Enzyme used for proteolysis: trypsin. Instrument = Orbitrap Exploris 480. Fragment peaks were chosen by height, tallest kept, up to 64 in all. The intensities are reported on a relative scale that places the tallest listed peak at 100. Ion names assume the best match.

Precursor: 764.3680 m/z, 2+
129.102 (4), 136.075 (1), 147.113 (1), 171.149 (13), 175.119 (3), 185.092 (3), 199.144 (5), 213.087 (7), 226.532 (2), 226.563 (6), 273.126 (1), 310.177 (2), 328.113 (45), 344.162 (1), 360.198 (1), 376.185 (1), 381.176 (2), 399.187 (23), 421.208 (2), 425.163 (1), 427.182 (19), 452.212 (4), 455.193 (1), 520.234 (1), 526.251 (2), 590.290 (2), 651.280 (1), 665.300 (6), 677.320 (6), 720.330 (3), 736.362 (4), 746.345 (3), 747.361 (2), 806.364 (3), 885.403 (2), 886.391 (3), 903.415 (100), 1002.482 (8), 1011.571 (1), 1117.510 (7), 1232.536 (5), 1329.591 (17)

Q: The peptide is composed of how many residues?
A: Peptide length = 14 residues.

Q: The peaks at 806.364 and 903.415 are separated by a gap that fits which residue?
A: The separation is 97.051, consistent with proline (P) at residue mass 97.053.

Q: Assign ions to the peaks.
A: a(2) at 171.149, y(1) at 175.119, internal PD-CO at 185.092, b(2) at 199.144, internal PD at 213.087, internal PDD at 328.113, y(3) at 360.198, internal VPDD at 427.182, y(8)^2+ at 452.212, b(5) at 526.251, y(5) at 590.290, y(12)^2+ at 665.300, y(6) at 677.320, y(7) at 806.364, y(8)-H2O at 885.403, y(8)-NH3 at 886.391, y(8) at 903.415, y(9) at 1002.482, y(10) at 1117.510, y(11) at 1232.536, y(12) at 1329.591

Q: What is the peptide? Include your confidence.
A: VVPDDVPESTEANR 0.99